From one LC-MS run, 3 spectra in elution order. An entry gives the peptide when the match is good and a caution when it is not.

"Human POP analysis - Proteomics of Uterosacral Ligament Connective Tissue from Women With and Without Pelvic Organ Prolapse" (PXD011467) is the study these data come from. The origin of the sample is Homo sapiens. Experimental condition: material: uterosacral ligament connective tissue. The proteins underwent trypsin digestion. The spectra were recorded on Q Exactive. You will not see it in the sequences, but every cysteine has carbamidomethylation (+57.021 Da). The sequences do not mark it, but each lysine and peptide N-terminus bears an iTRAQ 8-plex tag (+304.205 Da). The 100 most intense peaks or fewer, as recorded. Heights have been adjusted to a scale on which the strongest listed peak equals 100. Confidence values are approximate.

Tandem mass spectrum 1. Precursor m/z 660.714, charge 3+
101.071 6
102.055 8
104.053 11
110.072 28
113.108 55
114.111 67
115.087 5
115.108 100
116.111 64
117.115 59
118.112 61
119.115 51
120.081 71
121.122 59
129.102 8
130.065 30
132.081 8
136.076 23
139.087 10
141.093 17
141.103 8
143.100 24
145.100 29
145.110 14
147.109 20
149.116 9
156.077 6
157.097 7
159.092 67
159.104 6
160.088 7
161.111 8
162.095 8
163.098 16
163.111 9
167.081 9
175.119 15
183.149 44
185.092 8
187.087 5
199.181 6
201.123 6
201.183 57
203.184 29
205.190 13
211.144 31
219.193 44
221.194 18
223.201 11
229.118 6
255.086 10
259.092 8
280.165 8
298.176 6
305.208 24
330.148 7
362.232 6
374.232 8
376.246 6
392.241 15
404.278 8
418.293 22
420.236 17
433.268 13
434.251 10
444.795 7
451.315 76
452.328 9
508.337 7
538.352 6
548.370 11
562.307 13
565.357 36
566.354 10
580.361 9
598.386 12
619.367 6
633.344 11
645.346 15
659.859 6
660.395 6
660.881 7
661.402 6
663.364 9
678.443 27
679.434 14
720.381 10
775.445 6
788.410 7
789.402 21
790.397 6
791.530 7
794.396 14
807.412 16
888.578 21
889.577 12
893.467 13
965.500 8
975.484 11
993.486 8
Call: Q[Deamidated]QASSWVPLLNK - likely, 80% / QQ[Deamidated]ASSWVPLLNK - unlikely, 15%
Positional isomers that this scan does not fully resolve.
Taxon: Homo sapiens
Neutral mass: 1979.120 Da
Assigned peaks, assuming the first: 101.071: imm Q, 113.108: tag reporter, 114.111: tag reporter, 115.108: tag reporter, 116.111: tag reporter, 117.115: tag reporter, 118.112: tag reporter, 119.115: tag reporter, 121.122: tag reporter, 159.092: imm W, 434.251: b1, 444.795: y5 2+, 451.315: y1, 562.307: b2, 565.357: y2, 633.344: b3, 678.443: y3, 720.381: b4, 789.402: b5-H2O, 791.530: y4, 807.412: b5, 888.578: y5, 889.577: y5 M+1, 965.500: a6, 975.484: b6-H2O, 993.486: b6

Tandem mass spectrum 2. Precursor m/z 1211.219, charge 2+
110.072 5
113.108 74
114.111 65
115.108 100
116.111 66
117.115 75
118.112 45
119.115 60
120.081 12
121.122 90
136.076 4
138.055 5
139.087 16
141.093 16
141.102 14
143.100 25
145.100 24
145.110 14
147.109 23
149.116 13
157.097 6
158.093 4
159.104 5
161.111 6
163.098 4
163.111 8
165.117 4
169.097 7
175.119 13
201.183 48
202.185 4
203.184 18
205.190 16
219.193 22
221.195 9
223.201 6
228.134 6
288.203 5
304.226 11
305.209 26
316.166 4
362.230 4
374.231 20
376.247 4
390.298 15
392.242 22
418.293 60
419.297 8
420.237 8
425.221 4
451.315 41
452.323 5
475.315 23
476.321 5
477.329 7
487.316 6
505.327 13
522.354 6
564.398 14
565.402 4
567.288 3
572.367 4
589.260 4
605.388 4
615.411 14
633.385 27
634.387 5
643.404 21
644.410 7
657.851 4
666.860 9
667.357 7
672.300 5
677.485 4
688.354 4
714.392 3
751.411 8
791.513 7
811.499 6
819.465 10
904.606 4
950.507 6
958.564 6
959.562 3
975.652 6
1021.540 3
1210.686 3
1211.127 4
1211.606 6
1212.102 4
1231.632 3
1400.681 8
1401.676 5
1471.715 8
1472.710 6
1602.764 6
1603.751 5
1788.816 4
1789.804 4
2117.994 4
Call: IGPAPAFTGDTIALNIIK isolated at M+1 - confident, 99%
Molecular formula: C98[13C]14H186N26[15N]2O30
Backbone bonds with an ion: 11 of 17
Taxon: Homo sapiens
Neutral mass: 2420.423 Da (M+1 peak)
Assigned peaks: 113.108: tag reporter, 114.111: tag reporter, 115.108: tag reporter, 116.111: tag reporter, 117.115: tag reporter, 118.112: tag reporter, 119.115: tag reporter, 121.122: tag reporter, 305.209: cleaved tag, 316.166: int(PAF), 390.298: a1, 418.293: b1, 419.297: b1 M+1, 451.315: y1, 452.323: y1 M+1, 475.315: b2, 476.321: b2 M+1, 564.398: y2, 565.402: y2 M+1, 572.367: b3, 589.260: int(PAFTGD), 615.411: a4, 643.404: b4, 644.410: b4 M+1, 677.485: y3, 811.499: b6, 904.606: y5, 958.564: b7, 959.562: b7 M+1, 975.652: y6

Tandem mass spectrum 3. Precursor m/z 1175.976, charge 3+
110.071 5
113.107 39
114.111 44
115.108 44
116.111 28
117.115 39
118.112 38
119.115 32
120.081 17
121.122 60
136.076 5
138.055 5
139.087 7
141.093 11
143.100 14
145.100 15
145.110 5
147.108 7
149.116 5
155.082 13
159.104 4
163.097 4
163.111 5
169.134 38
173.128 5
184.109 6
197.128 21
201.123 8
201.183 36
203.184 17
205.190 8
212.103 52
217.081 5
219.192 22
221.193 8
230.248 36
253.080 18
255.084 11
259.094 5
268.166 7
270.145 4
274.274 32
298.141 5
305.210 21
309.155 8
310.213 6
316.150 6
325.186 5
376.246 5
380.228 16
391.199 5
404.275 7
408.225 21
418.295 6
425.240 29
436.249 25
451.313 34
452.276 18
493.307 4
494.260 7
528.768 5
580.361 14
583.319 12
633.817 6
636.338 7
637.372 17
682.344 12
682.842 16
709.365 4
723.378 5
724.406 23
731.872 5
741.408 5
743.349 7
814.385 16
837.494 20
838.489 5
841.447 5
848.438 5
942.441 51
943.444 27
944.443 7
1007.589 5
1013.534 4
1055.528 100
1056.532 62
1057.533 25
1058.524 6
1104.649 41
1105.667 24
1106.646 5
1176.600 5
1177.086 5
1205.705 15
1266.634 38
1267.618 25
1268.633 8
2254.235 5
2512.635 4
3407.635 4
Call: FMCAQLPNPVLDSISIIDTPGILSGEK isolated at M+2 - confident, 99%
Molecular formula: C143[13C]14H259N37[15N]2O47S2
Backbone bonds with an ion: 15 of 26
Taxon: Homo sapiens
Neutral mass: 3524.906 Da (M+2 peak)
Assigned peaks: 113.107: tag reporter, 114.111: tag reporter, 115.108: tag reporter, 116.111: tag reporter, 117.115: tag reporter, 118.112: tag reporter, 119.115: tag reporter, 121.122: tag reporter, 268.166: int(PGI), 305.210: cleaved tag, 309.155: int(PNP), 310.213: int(PVL), 316.150: int(LDS), 325.186: int(LPN), 425.240: int(PVLD), 451.313: y1, 452.276: b1, 580.361: y2, 583.319: b2, 637.372: y3, 724.406: y4, 743.349: b3, 814.385: b4, 837.494: y5, 942.441: b5, 943.444: b5 M+1, 944.443: b5 M+2, 1007.589: y7, 1055.528: b6, 1056.532: b6 M+1, 1057.533: b6 M+2, 1104.649: y8, 1205.705: y9, 1266.634: b8